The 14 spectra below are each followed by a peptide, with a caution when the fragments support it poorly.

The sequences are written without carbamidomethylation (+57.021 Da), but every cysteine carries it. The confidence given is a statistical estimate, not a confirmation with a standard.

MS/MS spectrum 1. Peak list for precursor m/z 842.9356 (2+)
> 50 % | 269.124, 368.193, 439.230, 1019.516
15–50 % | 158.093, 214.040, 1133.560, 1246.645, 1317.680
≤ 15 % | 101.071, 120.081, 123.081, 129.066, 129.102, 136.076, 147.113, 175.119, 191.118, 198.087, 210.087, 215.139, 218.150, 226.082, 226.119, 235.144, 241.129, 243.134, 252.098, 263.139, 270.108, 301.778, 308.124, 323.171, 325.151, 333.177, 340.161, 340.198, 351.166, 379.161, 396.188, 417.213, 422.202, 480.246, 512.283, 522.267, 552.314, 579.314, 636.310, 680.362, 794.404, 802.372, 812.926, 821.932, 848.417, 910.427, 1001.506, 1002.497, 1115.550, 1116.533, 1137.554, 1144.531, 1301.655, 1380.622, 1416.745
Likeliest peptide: [+26.0157]-NQVALNPQNTVFDAK
Confidence: probable, 85%
Not ruled out: anything else (outside chance, 15%)
Precursor mass error: -0.8 ppm; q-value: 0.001; From protein: Heat shock 70 kDa protein 1A (HSPA1A, P0DMV8); Taxon: Homo sapiens; Neutral mass: 1683.857 Da
Peaks accounted for: {"imm Q": 101.07, "imm F": 120.08, "y1-H2O+": 129.10, "y1+": 147.11, "y2+": 218.15, "int. PQ": 226.12, "a2+": 241.13, "b2-NH3+": 252.10, "b2+": 269.12, "y3+": 333.18, "int. NPQ": 340.16, "a3+": 340.20, "b3-NH3+": 351.17, "b3+": 368.19, "b4-NH3+": 422.20, "b4+": 439.23, "y4+": 480.25, "b5+": 552.31, "y5+": 579.31, "y6+": 680.36, "y7+": 794.40, "y9-H2O+": 1001.51, "y9-NH3+": 1002.50, "y9+": 1019.52, "y10-H2O+": 1115.55, "y10-NH3+": 1116.53, "y10+": 1133.56, "y11+": 1246.65, "y12+": 1317.68, "y13+": 1416.75}

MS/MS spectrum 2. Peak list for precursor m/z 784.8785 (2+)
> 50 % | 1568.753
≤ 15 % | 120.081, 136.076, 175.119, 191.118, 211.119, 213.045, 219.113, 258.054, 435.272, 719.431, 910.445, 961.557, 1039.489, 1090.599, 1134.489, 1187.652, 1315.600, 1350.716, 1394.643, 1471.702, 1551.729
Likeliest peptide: [+26.0157]-ARFEELCSDLFR
Confidence: outside chance, 35%
Not ruled out: anything else (favoured, 65%)
Neutral mass: 1567.742 Da
Peaks accounted for: {"imm F": 120.08, "y1+": 175.12, "y3+": 435.27, "y7+": 910.45, "y8+": 1039.49, "b9+": 1134.49, "y10+": 1315.60, "b11+": 1394.64, "y11+": 1471.70, "p+": 1568.75}

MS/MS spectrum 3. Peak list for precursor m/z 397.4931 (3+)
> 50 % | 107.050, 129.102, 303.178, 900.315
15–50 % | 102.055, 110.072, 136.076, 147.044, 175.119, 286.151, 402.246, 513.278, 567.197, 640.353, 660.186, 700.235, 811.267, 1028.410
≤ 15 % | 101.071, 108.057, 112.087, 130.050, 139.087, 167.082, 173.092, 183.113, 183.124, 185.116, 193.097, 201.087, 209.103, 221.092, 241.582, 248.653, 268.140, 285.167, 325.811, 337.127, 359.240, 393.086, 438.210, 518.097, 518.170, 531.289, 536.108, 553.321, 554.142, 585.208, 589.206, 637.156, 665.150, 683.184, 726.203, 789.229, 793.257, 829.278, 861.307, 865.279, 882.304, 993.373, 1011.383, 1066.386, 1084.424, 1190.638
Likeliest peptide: YKAEDEVQR with an iron(III) ion in place of three protons (+52.911 Da) (unlocalised)
Confidence: probable, 90%
Neutral mass: 1189.457 Da
Peaks accounted for: {"imm Q": 101.07, "imm E": 102.06, "imm R-NH3": 112.09, "imm Y": 136.08, "y1+": 175.12, "y2-H2O+": 285.17, "y2-NH3+": 286.15, "y2+": 303.18, "y3+": 402.25, "y4-H2O+": 513.28, "y4+": 531.29, "b5+": 660.19, "b6+": 789.23}

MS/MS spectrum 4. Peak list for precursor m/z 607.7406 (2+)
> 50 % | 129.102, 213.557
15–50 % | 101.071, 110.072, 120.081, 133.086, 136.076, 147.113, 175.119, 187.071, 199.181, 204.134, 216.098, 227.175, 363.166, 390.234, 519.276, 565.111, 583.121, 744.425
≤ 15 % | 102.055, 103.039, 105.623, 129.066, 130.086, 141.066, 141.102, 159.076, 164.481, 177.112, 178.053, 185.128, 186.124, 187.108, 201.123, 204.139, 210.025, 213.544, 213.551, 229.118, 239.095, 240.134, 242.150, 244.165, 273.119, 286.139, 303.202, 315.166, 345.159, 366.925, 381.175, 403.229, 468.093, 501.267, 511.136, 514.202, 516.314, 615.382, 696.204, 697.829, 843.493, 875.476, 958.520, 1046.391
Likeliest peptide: DAVEDLESVGK with an iron(III) ion in place of three protons (+52.911 Da) (unlocalised)
Confidence: probable, 90%
From protein: Dermcidin (DCD, P81605); Taxon: Homo sapiens; Neutral mass: 1213.467 Da
Peaks accounted for: {"imm E": 102.06, "y1-H2O+": 129.10, "y1-NH3+": 130.09, "y1+": 147.11, "a2+": 159.08, "y2-H2O+": 186.12, "b2+": 187.07, "y2-NH3+": 187.11, "y2+": 204.13, "b3+": 286.14, "y3+": 303.20, "y4+": 390.23, "b4+": 468.09, "y5-H2O+": 501.27, "y5+": 519.28, "b5-H2O+": 565.11, "b5+": 583.12, "b6+": 696.20}

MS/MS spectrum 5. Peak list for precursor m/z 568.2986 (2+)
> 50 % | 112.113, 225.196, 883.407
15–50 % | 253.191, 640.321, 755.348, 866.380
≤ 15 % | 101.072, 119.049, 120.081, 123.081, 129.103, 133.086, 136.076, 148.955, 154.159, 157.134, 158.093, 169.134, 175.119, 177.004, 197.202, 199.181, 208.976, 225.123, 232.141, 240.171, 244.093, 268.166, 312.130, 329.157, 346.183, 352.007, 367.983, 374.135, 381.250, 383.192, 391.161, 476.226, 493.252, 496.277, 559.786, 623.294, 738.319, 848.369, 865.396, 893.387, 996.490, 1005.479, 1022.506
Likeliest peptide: [+26.0157]-LLQDFFNGR
Confidence: favoured, 75%
Not ruled out: anything else (outside chance, 25%)
Neutral mass: 1134.583 Da
Peaks accounted for: {"imm Q": 101.07, "a1+": 112.11, "imm F": 120.08, "y1-NH3+": 158.09, "y1+": 175.12, "a2+": 225.20, "y2+": 232.14, "int. QD": 244.09, "b2+": 253.19, "y3-NH3+": 329.16, "y3+": 346.18, "b3+": 381.25, "int. QDF": 391.16, "y4-NH3+": 476.23, "y4+": 493.25, "b4+": 496.28, "p-NH3++": 559.79, "y5-NH3+": 623.29, "y5+": 640.32, "y6-NH3+": 738.32, "y6+": 755.35, "y7-H2O+": 865.40, "y7-NH3+": 866.38, "y7+": 883.41, "y8+": 996.49}

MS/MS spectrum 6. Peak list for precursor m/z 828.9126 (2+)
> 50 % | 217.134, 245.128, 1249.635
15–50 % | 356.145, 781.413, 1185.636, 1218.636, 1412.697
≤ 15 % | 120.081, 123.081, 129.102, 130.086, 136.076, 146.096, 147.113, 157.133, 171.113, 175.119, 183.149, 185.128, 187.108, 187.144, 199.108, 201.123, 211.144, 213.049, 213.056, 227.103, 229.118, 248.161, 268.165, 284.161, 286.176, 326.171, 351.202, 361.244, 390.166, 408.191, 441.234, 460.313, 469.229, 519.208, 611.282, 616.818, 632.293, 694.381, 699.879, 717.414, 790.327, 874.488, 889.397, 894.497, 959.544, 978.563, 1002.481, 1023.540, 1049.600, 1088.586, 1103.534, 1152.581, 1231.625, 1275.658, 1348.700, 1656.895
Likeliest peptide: [+26.0157]-AFYPEEISSM[+15.9949]VLTK
Confidence: probable, 85%
Not ruled out: anything else (outside chance, 15%)
Precursor mass error: -0.6 ppm; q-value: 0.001; Neutral mass: 1655.811 Da
Peaks accounted for: {"imm F": 120.08, "y1-H2O+": 129.10, "y1-NH3+": 130.09, "imm Y": 136.08, "y1+": 147.11, "int. PE-CO": 199.11, "int. IS": 201.12, "a2+": 217.13, "int. PE": 227.10, "b2+": 245.13, "y2+": 248.16, "int. PEE": 356.15, "y3+": 361.24, "int. YPE": 390.17, "b3+": 408.19, "y4+": 460.31, "int. PEEI": 469.23, "int. YPEE": 519.21, "y6+": 694.38, "y7-CH4SO+": 717.41, "y7+": 781.41, "y8+": 894.50, "y9-CH4SO+": 959.54, "y9+": 1023.54, "y10-CH4SO+": 1088.59, "y10+": 1152.58, "y11-CH4SO+": 1185.64, "y11-H2O+": 1231.63, "y11+": 1249.64, "y12-CH4SO+": 1348.70, "y12+": 1412.70}

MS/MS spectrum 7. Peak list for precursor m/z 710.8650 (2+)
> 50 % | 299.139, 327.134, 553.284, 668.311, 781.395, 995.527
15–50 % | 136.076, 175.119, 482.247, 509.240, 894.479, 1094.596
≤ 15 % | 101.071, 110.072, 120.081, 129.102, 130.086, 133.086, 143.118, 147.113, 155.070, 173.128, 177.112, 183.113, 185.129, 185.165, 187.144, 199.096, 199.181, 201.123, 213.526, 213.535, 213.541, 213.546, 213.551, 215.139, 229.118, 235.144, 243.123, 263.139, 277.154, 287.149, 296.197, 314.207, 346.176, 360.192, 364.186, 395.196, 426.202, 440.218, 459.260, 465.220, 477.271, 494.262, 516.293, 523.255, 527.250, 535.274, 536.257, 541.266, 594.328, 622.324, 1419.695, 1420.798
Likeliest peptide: YYVTIIDAP[+15.9949]GHR
Confidence: uncertain, 60%
Not ruled out: YYVTIIDAPGH[+15.9949]R (outside chance, 15%); anything else (outside chance, 25%)
Neutral mass: 1419.715 Da
Peaks accounted for, assuming the first: {"imm H": 110.07, "imm Y": 136.08, "int. VT-CO": 173.13, "y1+": 175.12, "int. VT-H2O": 183.11, "int. TI-CO": 187.14, "int. VT": 201.12, "int. TI": 215.14, "int. ID": 229.12, "int. YV-CO": 235.14, "int. YV": 263.14, "int. VTI-H2O": 296.20, "a2+": 299.14, "int. VTI": 314.21, "b2+": 327.13, "int. YVT-H2O": 346.18, "int. YVT": 364.19, "b3+": 426.20, "y4-NH3+": 465.22, "int. YVTI": 477.27, "y4+": 482.25, "b4-H2O+": 509.24, "b4+": 527.25, "y5-NH3+": 536.26, "y5+": 553.28, "b5-H2O+": 622.32, "y6+": 668.31, "y7+": 781.40, "y8+": 894.48, "y9+": 995.53, "y10+": 1094.60}

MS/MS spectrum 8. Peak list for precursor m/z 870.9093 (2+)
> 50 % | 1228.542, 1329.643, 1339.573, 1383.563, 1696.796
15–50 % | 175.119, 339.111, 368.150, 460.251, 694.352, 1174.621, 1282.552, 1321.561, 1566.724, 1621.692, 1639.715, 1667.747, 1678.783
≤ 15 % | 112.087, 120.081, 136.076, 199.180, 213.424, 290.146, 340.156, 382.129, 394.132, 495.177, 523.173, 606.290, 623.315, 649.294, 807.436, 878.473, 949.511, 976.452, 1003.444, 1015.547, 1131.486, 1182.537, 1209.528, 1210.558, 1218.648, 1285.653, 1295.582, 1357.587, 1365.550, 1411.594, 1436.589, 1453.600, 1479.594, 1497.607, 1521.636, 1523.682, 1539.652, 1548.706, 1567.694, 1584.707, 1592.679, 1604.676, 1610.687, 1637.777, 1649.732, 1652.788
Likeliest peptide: IINEPTAAAIAYGLDR, carrying an iron(III) ion in place of three protons (+52.911 Da) at an undetermined site
Confidence: probable, 90%
Neutral mass: 1739.804 Da
Peaks accounted for: {"imm R-NH3": 112.09, "imm Y": 136.08, "y1+": 175.12, "a2+": 199.18, "y2+": 290.15, "y4+": 460.25, "a4+": 495.18, "b4+": 523.17, "y5-NH3+": 606.29, "y5+": 623.32, "y6+": 694.35, "y7+": 807.44, "y8+": 878.47, "y9+": 949.51, "y12+": 1218.65, "b13-NH3+": 1321.56, "y13-NH3+": 1383.56, "y14-NH3+": 1497.61}

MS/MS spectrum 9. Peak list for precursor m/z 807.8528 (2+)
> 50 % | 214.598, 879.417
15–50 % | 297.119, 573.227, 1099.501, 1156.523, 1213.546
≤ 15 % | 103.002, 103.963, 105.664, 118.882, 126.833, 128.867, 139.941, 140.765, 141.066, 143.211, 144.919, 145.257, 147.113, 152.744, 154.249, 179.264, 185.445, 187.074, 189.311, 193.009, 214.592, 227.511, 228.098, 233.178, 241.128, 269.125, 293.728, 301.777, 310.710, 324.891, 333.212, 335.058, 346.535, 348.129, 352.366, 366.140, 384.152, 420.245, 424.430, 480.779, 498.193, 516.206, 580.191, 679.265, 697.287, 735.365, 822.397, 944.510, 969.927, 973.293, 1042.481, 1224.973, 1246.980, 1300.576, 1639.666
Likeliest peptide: [+26.0157]-GGSSSGGGYGSGGGGSSSVK
Confidence: favoured, 80%
Not ruled out: anything else (outside chance, 20%)
Neutral mass: 1613.691 Da
Peaks accounted for: {"b2+": 141.07, "y1+": 147.11, "b3+": 228.10, "b4-H2O+": 297.12, "y3+": 333.21, "b5-H2O+": 384.15, "y4+": 420.25, "b7-H2O+": 498.19, "b7+": 516.21, "b8+": 573.23, "y9+": 735.37, "y10+": 822.40, "y11+": 879.42, "y12+": 1042.48, "y13+": 1099.50, "y14+": 1156.52, "y15+": 1213.55, "y16+": 1300.58}

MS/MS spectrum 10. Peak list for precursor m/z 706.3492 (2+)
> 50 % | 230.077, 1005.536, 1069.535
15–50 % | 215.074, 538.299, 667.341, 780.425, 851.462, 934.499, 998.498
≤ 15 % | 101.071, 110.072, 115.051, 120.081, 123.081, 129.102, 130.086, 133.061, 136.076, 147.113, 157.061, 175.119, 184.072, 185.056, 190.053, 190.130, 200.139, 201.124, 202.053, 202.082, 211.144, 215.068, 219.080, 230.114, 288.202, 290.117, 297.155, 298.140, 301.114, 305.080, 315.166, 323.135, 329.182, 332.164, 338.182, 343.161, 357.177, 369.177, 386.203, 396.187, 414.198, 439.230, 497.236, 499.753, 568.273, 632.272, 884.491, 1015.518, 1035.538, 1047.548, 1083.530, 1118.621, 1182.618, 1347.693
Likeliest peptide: NN[+0.9840]IAM[+15.9949]ALEVTYR
Confidence: favoured, 65%
Not ruled out: N[+0.9840]NIAM[+15.9949]ALEVTYR (outside chance, 35%)
From protein: ATP synthase peripheral stalk subunit b, mitochondrial (ATP5PB, P24539); Taxon: Homo sapiens; Neutral mass: 1410.684 Da
Peaks accounted for, assuming the first: {"imm Y": 136.08, "y1+": 175.12, "int. VT": 201.12, "a2+": 202.08, "int. AM[+15.9949]": 219.08, "b2+": 230.08, "int. AM[+15.9949]A": 290.12, "a3+": 315.17, "int. IAM[+15.9949]": 332.16, "y2+": 338.18, "b3+": 343.16, "a4+": 386.20, "b4-H2O+": 396.19, "b4+": 414.20, "y3+": 439.23, "b5-CH4SO+": 497.24, "y8++": 499.75, "y4+": 538.30, "b6-CH4SO+": 568.27, "b6+": 632.27, "y5+": 667.34, "y6+": 780.43, "y7+": 851.46, "y8-CH4SO+": 934.50, "y8+": 998.50, "y9-CH4SO+": 1005.54, "y9+": 1069.54, "y10-CH4SO+": 1118.62, "y10+": 1182.62}

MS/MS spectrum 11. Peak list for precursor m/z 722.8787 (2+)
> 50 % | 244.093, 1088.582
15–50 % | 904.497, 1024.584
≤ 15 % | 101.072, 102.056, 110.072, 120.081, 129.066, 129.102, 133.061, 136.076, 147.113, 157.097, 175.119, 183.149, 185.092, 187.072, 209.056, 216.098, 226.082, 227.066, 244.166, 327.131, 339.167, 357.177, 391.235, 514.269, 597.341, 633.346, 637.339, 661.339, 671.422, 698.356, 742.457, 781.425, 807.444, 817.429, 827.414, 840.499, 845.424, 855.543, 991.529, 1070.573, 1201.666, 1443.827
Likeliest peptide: DQIPSPGLM[+15.9949]VFPK
Confidence: secure, 99%
Precursor mass error: -0.2 ppm; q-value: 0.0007; From protein: Sodium/potassium-transporting ATPase subunit beta-3 (ATP1B3, P54709); Taxon: Homo sapiens; Neutral mass: 1443.743 Da
Peaks accounted for: {"imm Q": 101.07, "imm F": 120.08, "y1-H2O+": 129.10, "y1+": 147.11, "int. PS-CO": 157.10, "int. PS": 185.09, "a2+": 216.10, "b2-H2O+": 226.08, "b2-NH3+": 227.07, "b2+": 244.09, "y2+": 244.17, "b3-H2O+": 339.17, "b3+": 357.18, "y3+": 391.24, "int. PGLM[+15.9949]V": 514.27, "y5+": 637.34, "int. PGLM[+15.9949]VF": 661.34, "y7+": 807.44, "y8-CH4SO+": 840.50, "y8+": 904.50, "y9+": 991.53, "y10-CH4SO+": 1024.58, "y10-H2O+": 1070.57, "y10+": 1088.58, "y11+": 1201.67}

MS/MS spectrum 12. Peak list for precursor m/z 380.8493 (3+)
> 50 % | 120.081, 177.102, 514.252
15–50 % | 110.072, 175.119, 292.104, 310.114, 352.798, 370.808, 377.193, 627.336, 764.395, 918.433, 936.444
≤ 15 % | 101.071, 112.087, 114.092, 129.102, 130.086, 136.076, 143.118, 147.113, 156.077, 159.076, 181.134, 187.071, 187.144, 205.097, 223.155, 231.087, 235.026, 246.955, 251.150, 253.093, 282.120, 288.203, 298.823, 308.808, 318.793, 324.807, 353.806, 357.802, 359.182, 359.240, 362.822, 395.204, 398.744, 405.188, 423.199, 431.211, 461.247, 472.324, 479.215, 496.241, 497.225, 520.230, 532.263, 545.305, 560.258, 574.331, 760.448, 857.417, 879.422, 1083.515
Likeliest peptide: GFGDHIHW[+15.9949]R
Confidence: favoured, 75%
Not ruled out: anything else (outside chance, 25%)
Neutral mass: 1139.526 Da
Peaks accounted for: {"imm H": 110.07, "imm R-NH3": 112.09, "imm F": 120.08, "y1+": 175.12, "a2+": 177.10, "b2+": 205.10, "int. HI-CO": 223.16, "int. HI": 251.15, "int. DH": 253.09, "int. GDH": 310.11, "y2-H2O+": 359.18, "y2+": 377.19, "int. GDHI": 423.20, "y6-H2O++": 431.21, "y3-H2O+": 496.24, "y3-NH3+": 497.23, "y3+": 514.25, "y4+": 627.34, "y5+": 764.40, "y6+": 879.42, "y7-H2O+": 918.43, "y7+": 936.44, "y8+": 1083.52}

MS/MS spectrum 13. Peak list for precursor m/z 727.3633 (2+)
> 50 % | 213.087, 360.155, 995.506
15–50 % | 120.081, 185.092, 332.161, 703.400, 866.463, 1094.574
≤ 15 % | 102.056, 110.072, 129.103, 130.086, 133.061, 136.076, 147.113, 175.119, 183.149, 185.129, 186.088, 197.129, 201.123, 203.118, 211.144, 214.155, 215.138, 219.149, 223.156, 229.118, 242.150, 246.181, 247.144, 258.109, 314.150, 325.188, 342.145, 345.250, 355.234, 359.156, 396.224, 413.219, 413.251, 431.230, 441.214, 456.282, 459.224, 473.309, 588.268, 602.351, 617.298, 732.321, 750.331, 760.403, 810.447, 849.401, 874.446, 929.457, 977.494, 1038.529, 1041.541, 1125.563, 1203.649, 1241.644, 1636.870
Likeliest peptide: [+26.0157]-EGFVEYTEQVVK
Confidence: probable, 90%
Precursor mass error: -1.1 ppm; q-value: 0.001; Neutral mass: 1452.712 Da
Peaks accounted for: {"imm E": 102.06, "imm F": 120.08, "y1-H2O+": 129.10, "y1-NH3+": 130.09, "imm Y": 136.08, "y1+": 147.11, "a2+": 185.09, "int. VE-CO": 201.12, "b2+": 213.09, "int. FV-CO": 219.15, "int. VE": 229.12, "y2+": 246.18, "int. FV": 247.14, "int. EQ": 258.11, "a3+": 332.16, "b3-H2O+": 342.15, "y3+": 345.25, "int. TEQ": 359.16, "b3+": 360.16, "a4+": 431.23, "b4-H2O+": 441.21, "y4-NH3+": 456.28, "b4+": 459.22, "y4+": 473.31, "b5+": 588.27, "y5+": 602.35, "y6+": 703.40, "y7+": 866.46, "y8-H2O+": 977.49, "y8+": 995.51, "y9+": 1094.57, "y10+": 1241.64}

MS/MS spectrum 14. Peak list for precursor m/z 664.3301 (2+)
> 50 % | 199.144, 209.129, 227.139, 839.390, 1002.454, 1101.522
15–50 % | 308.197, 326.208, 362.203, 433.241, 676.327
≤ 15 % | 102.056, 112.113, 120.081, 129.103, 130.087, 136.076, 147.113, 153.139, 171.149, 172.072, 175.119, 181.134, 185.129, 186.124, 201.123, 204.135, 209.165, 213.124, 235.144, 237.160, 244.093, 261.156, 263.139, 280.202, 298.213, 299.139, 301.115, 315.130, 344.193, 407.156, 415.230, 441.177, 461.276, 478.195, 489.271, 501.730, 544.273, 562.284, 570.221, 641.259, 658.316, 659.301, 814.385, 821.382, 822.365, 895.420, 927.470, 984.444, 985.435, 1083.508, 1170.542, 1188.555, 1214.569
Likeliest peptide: [+26.0157]-ISVYYNEATGGK
Confidence: probable, 85%
Not ruled out: anything else (outside chance, 15%)
Precursor mass error: +0.0 ppm; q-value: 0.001; From protein: Tubulin beta chain (TUBB, P07437); Taxon: Homo sapiens; Neutral mass: 1326.646 Da
Peaks accounted for: {"imm E": 102.06, "a1+": 112.11, "y1-H2O+": 129.10, "y1-NH3+": 130.09, "imm Y": 136.08, "y1+": 147.11, "y2-H2O+": 186.12, "a2+": 199.14, "y2+": 204.14, "b2-H2O+": 209.13, "b2+": 227.14, "int. VY-CO": 235.14, "int. NE": 244.09, "y3+": 261.16, "int. VY": 263.14, "a3+": 298.21, "b3-H2O+": 308.20, "int. NEA": 315.13, "b3+": 326.21, "y4-H2O+": 344.19, "y4+": 362.20, "int. YNE": 407.16, "y5-H2O+": 415.23, "y5+": 433.24, "int. YYN": 441.18, "a4+": 461.28, "int. YNEA": 478.20, "b4+": 489.27, "y9++": 501.73, "y6-H2O+": 544.27, "y6+": 562.28, "int. YYNE": 570.22, "y7-H2O+": 658.32, "y7-NH3+": 659.30, "y7+": 676.33, "y8-H2O+": 821.38, "y8-NH3+": 822.37, "y8+": 839.39, "b7+": 895.42, "y9-H2O+": 984.44, "y9-NH3+": 985.44, "y9+": 1002.45, "y10-H2O+": 1083.51, "y10+": 1101.52, "y11-H2O+": 1170.54, "y11+": 1188.56}

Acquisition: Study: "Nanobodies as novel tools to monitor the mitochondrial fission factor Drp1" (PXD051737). Species sampled: Homo sapiens. Proteolysis: trypsin. These spectra were measured on Q Exactive HF. Peaks come from MaxQuant's processed lists, in which most multiply charged fragments are given as 1+.